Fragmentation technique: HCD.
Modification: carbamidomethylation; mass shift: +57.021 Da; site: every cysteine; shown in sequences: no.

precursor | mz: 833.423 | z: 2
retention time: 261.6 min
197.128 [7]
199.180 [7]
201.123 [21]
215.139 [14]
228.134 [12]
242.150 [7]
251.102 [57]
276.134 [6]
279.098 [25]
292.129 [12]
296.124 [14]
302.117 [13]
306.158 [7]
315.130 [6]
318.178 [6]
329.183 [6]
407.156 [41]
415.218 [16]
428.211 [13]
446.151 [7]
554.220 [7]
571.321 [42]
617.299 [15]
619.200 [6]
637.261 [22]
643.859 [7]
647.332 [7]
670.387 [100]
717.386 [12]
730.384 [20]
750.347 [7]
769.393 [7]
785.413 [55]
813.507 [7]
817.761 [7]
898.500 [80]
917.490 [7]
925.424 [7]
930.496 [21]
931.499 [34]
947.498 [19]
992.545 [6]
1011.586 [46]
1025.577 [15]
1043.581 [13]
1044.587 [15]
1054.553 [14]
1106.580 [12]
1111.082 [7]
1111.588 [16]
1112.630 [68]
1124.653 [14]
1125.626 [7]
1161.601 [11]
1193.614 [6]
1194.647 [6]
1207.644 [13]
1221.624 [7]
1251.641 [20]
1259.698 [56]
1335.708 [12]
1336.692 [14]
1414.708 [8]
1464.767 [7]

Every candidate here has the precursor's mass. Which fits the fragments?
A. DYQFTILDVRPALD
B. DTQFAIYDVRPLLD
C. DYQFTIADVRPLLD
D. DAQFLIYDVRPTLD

A; DYQFTILDVRPALD.

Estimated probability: 99%
What each peak is: 197.128 TI-H2O internal; 215.139 TI internal; 251.102 a2; 276.134 QF internal; 279.098 b2; 292.129 YQ internal; 407.156 b3; 415.218 y4; 554.220 b4; 571.321 y5; 637.261 b5-H2O; 670.387 y6; 750.347 b6-H2O; 785.413 y7; 898.500 y8; 1011.586 y9; 1112.630 y10; 1251.641 b10; 1259.698 y11